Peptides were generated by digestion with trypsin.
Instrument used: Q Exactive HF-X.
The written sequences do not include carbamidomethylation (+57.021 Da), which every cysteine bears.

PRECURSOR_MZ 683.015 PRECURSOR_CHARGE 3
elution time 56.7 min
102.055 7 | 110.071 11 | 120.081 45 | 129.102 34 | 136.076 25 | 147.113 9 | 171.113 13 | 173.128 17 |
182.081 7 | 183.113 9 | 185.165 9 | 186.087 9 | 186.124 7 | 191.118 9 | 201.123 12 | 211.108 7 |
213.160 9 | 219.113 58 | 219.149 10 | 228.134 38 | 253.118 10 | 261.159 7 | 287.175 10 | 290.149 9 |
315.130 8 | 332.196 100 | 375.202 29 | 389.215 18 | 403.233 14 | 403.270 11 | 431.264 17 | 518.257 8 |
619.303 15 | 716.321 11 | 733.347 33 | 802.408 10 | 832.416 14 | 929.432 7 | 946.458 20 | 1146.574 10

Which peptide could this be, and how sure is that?
INFLGQEVSLNVNTENQK
Confidence: 0.90

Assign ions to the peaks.
120.081: Imm-F; 228.134: b2; 129.102: y1-H2O; 733.347: y6; 375.202: b3; 946.458: y8; 389.215: y3; 619.303: y5; 832.416: y7; 716.321: y6-NH3; 802.408: b7; 1146.574: y10; 147.113: y1; 315.130: internal-GQE; 518.257: y4; 102.055: Imm-E; 929.432: y8-NH3; 211.108: b2-NH3

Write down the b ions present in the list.
b2, b3 and b7.

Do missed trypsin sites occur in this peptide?
Zero missed sites.

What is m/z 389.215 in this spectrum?
The signal at m/z 389.215 corresponds to y3, namely the last 3 residues (NQK), charge 1+.

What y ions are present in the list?
y1, y3, y4, y5, y6, y7, y8 and y10.